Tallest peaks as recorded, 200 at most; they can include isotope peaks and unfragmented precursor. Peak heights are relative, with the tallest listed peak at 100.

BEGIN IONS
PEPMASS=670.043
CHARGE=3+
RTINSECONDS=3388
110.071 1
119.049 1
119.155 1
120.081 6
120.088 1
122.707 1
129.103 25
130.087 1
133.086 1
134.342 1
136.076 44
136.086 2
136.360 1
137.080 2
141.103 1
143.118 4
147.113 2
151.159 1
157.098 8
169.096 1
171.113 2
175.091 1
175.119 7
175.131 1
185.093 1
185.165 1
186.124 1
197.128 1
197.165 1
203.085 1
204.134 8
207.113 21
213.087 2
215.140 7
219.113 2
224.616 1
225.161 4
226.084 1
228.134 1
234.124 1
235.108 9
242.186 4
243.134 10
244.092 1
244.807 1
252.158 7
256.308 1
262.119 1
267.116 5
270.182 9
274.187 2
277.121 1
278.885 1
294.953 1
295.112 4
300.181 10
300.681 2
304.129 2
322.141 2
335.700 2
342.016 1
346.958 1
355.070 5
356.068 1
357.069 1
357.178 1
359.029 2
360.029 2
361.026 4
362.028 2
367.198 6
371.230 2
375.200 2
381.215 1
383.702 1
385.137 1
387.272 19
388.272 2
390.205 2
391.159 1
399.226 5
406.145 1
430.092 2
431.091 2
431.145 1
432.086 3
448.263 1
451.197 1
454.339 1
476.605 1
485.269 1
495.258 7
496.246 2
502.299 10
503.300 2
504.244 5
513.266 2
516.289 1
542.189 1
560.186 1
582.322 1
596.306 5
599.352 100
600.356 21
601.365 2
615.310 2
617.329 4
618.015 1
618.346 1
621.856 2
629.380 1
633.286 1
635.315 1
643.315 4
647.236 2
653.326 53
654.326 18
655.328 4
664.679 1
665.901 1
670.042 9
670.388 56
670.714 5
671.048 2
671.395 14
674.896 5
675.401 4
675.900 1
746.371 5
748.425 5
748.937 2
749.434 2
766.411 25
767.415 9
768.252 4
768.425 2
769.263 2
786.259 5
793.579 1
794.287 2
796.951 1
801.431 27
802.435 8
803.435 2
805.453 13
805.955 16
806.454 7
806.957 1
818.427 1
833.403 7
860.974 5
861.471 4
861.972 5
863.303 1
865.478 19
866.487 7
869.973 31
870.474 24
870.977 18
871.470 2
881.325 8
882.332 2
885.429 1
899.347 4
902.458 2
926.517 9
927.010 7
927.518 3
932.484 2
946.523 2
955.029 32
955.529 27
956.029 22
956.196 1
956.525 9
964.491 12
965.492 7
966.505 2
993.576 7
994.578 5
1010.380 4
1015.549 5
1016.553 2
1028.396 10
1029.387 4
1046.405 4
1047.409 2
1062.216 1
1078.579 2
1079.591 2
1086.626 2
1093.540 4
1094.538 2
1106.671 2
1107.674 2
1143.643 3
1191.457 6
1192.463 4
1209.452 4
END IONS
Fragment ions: 147.11 = y1 +K; 204.13 = y2 +G; 367.20 = y3 +Y; 495.26 = y5 +GA; 596.31 = y6 +T; 653.33 = y7 +G; 766.41 = y8 +L; 865.48 = y9 +V; 993.58 = y10 +K; 674.90 = y13²⁺ +ELL; 748.43 = y14²⁺ +F; 805.45 = y15²⁺ +N; 869.97 = y16²⁺ +E; 926.52 = y17²⁺ +I; 618.02 = y17³⁺; 955.03 = y18²⁺ +G; 157.10 = b2 +VG; 270.18 = b3 +I; 399.23 = b4 +E; 513.27 = b5 +N; 902.46 = b8 +FEL; 1015.55 = b9 +L; 1143.64 = b10 +K; 621.86 = b11²⁺ +V; 130.09 = y1-NH3; 186.12 = y2-H2O; 635.32 = y7-H2O; 375.20 = y8-NH3²⁺; 860.97 = y16-H2O²⁺; 381.22 = b4-H2O; 496.25 = b5-NH3; 643.32 = b6-NH3; 885.43 = b8-NH3; 129.10 = a2; 242.19 = a3; 371.23 = a4; 485.27 = a5; 670.04 = parent³⁺; 143.12 = int(GI-CO); 171.11 = int(GI); 207.11 = int(AY-CO); 215.14 = int(IE-CO); 226.08 = int(EN-H2O); 234.12 = int(NF-CO); 235.11 = int(AY); 243.13 = int(IE); 244.09 = int(EN); 262.12 = int(NF); 277.12 = int(FE); 357.18 = int(IEN); 390.21 = int(FEL); 391.16 = int(ENF); 454.34 = int(LLKV); 504.24 = int(IENF); 120.08 = imm F; 136.08 = imm Y; 137.08 = imm Y M+1; 618.35 = y17³⁺ M+1; 654.33 = y7 M+1; 655.33 = y7 M+2; 675.40 = y13²⁺ M+1; 675.90 = y13²⁺ M+2; 767.42 = y8 M+1; 768.43 = y8 M+2; 805.96 = y15²⁺ M+1; 806.45 = y15²⁺ M+2; 806.96 = y15²⁺ M+3; 861.47 = y16-H2O²⁺ M+1; 861.97 = y16-H2O²⁺ M+2; 866.49 = y9 M+1; 870.47 = y16²⁺ M+1; 870.98 = y16²⁺ M+2; 927.01 = y17²⁺ M+1; 927.52 = y17²⁺ M+2; 955.53 = y18²⁺ M+1; 956.03 = y18²⁺ M+2; 956.53 = y18²⁺ M+3; 994.58 = y10 M+1; 1016.55 = b9 M+1
Candidate peptides:
  VGIENFELLKVLGTGAYGK, 0.99
PTMs: none
Share of listed intensity explained: 55%
Bonds covered: 16 of 18
Precursor neutral mass: 2007.107 Da

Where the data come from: Sample source (organism): Homo sapiens. The enzyme used for digestion was trypsin. These are HCD spectra.